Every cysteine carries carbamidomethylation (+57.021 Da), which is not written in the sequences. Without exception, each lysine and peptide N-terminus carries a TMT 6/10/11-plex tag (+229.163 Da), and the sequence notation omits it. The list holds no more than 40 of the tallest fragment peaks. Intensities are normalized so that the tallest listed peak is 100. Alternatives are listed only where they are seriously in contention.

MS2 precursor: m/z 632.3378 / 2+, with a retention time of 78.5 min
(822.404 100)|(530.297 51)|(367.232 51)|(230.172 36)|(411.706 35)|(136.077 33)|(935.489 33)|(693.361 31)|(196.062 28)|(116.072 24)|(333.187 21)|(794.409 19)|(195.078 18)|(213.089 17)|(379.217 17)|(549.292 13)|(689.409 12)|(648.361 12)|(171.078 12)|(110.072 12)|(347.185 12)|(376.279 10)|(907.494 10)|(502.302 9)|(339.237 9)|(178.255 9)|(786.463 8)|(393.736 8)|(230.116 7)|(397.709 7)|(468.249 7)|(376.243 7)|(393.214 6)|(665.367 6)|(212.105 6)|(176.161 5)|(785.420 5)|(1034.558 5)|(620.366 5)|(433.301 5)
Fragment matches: {"y1 +P": 116.072, "y2 +N": 230.116, "b1 +H": 367.232, "b2 +Y": 530.297, "b3 +Y": 693.361, "b4 +E": 822.404, "b4^2+": 411.706, "b5 +L": 935.489, "b5^2+": 468.249, "b6 +V": 1034.558, "y2-H2O": 212.105, "y2-NH3": 213.089, "a1": 339.237, "a2": 502.302, "a3": 665.367, "a4": 794.409, "a5": 907.494, "immonium H": 110.072, "immonium Y": 136.077, "cleaved tag": 230.172}
Potential peptides:
- HYYELVNP	99%
Modified residues: only the fixed ones | Elemental formula: C57[13C]4H87N12[15N]O16 | Error: +8.9 ppm | Bond coverage: 7 of 7 | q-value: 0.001 | Source protein: Beta-lactamase domain protein (Dhaf_1031, B8FZL7) | Species: Desulfitobacterium hafniense | Residues whose order the peaks leave open: none

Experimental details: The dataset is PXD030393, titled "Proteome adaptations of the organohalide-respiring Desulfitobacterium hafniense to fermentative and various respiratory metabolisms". Sample from Desulfitobacterium hafniense DCB-2. Proteins were subjected to digestion with trypsin. Run on Orbitrap Fusion Lumos, fragmented with HCD.